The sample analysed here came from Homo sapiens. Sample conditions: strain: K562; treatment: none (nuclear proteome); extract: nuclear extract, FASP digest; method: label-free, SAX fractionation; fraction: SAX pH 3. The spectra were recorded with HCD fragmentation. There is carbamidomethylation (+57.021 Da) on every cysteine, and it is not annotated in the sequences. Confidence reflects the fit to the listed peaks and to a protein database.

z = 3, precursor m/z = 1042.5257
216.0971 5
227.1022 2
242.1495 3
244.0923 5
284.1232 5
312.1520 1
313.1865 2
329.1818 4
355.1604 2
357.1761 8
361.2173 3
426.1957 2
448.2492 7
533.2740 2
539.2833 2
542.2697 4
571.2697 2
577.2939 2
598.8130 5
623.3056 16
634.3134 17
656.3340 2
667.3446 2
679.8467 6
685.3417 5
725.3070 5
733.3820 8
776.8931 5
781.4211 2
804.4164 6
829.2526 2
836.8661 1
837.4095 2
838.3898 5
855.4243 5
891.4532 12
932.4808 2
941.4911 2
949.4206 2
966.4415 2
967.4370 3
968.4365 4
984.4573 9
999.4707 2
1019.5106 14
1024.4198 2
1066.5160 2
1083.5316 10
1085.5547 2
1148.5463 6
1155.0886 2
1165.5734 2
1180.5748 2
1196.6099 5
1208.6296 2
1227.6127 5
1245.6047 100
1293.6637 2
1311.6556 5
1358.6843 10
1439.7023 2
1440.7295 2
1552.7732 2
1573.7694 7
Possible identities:
  QIAEENGLEVLDQLSQLPEGASAVGESSVR 0.99
Modifications: none; Precursor error: +0.9 ppm; Share of listed intensity explained: 83%; Cleavages seen: 21 of 29; Source protein: Charged multivesicular body protein 1a (CHMP1A, Q9HD42); Taxon: Homo sapiens; Stretches of unproven order: Q1-I2, N6-L8, S15-Q16, G20-A21, S28-R30
Ions assigned:
m/z 216.0971: int. SQ
m/z 227.1022: int. PE
m/z 242.1495: b2+
m/z 244.0923: int. EN
m/z 284.1232: int. PEG
m/z 313.1865: b3+
m/z 329.1818: int. QLS
m/z 355.1604: int. PEGA
m/z 357.1761: int. LDQ
m/z 361.2173: y3+
m/z 448.2492: y4+
m/z 571.2697: b5+
m/z 577.2939: y5+
m/z 623.3056: y13++
m/z 634.3134: y6+
m/z 679.8467: y14++
m/z 725.3070: b7-NH3+
m/z 733.3820: y7+
m/z 804.4164: y8+
m/z 837.4095: b8-H2O+
m/z 838.3898: b8-NH3+
m/z 855.4243: b8+
m/z 891.4532: y9+
m/z 966.4415: b9-H2O+
m/z 967.4370: b9-NH3+
m/z 984.4573: b9+
m/z 1019.5106: y11+
m/z 1066.5160: b10-NH3+
m/z 1083.5316: b10+
m/z 1148.5463: y12+
m/z 1196.6099: b11+
m/z 1245.6047: y13+
m/z 1311.6556: b12+
m/z 1358.6843: y14+
m/z 1439.7023: b13+
m/z 1552.7732: b14+
m/z 1573.7694: y16+